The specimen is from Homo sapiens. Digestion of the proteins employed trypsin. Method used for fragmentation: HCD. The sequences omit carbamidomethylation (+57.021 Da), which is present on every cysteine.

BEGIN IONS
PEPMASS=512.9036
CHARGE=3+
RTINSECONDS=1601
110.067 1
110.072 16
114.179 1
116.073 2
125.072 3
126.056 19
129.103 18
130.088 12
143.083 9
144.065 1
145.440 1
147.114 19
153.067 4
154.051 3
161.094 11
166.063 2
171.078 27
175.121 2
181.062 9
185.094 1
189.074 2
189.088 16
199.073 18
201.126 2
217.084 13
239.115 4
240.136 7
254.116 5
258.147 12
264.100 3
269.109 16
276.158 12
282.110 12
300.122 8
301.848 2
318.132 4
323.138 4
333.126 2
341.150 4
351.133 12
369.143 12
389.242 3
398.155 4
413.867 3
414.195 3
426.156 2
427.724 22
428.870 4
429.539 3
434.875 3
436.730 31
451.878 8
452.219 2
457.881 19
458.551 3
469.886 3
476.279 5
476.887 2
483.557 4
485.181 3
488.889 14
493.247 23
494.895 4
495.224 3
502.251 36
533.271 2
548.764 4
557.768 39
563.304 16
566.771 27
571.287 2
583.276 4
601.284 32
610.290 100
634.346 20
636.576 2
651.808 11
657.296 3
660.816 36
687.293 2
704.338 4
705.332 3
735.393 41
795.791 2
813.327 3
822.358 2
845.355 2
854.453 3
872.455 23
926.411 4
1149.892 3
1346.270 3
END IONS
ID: ESTSQ(deam)MHTASSLEK - very strong
Calculated mass: 1535.6774 Da
Cleavages seen: 13 of 13
Source protein: Tumor necrosis factor ligand superfamily member 6 (FASLG, P48023)
Location: 116-129
Observed mass: 1535.689 Da
Stretches of unproven order: none
Ion assignments: 147.11: y1, 276.16: y2, 389.24: y3, 476.28: y4, 563.30: y5, 634.35: y6, 735.39: y7, 872.46: y8, 436.73: y8^2, 502.25: y9^2, 566.77: y10^2, 610.29: y11^2, 660.82: y12^2, 704.34: y13^2, 469.89: y13^3, 217.08: b2, 318.13: b3, 129.10: y1-H2O, 130.09: y1-NH3, 258.15: y2-H2O, 854.45: y8-H2O, 427.72: y8-H2O^2, 493.25: y9-H2O^2, 557.77: y10-H2O^2, 601.28: y11-H2O^2, 651.81: y12-H2O^2, 199.07: b2-H2O, 300.12: b3-H2O, 687.29: b13-NH3^2, 189.09: a2, 201.13: internal SL, 239.12: internal HT, 269.11: internal MH, 398.16: internal Q(deam)MH, 485.18: internal SQ(deam)MH, 110.07: imm H